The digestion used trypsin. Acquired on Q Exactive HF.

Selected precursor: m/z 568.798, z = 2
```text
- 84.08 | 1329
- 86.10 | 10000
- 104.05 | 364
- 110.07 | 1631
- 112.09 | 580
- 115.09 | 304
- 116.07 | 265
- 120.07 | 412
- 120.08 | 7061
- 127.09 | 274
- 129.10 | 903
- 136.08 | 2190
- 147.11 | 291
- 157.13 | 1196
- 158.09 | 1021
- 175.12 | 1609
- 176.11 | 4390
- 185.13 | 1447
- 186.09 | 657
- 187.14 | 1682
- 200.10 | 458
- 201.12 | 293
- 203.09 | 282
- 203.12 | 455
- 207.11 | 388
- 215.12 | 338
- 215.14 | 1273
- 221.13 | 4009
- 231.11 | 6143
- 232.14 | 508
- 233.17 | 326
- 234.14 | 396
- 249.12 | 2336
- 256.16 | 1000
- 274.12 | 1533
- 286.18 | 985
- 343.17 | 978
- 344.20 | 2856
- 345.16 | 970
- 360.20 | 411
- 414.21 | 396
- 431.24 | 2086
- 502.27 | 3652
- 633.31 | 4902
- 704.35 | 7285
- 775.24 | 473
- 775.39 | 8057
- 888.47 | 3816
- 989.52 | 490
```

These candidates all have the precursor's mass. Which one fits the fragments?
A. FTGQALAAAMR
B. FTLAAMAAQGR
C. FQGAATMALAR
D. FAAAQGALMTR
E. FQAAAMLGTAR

It's B: FTLAAMAAQGR.

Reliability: high, 99%
Marked peaks: 86.10 (imm. L/I) | 104.05 (imm. M) | 112.09 (imm. R-NH3) | 120.08 (imm. F) | 157.13 (int LA-CO) | 158.09 (y1-NH3) | 175.12 (y1) | 185.13 (int LA) | 187.14 (int TL-CO) | 200.10 (int AQ) | 203.09 (int AM) | 215.12 (y2-NH3) | 215.14 (int TL) | 221.13 (a2) | 231.11 (b2-H2O) | 232.14 (y2) | 249.12 (b2) | 256.16 (int LAA) | 274.12 (int AAM) | 286.18 (int TLA) | 343.17 (y3-NH3) | 344.20 (b3-H2O) | 345.16 (int AAMA) | 360.20 (y3) | 414.21 (y4-NH3) | 431.24 (y4) | 502.27 (y5) | 633.31 (y6) | 704.35 (y7) | 775.39 (y8) | 888.47 (y9) | 989.52 (y10)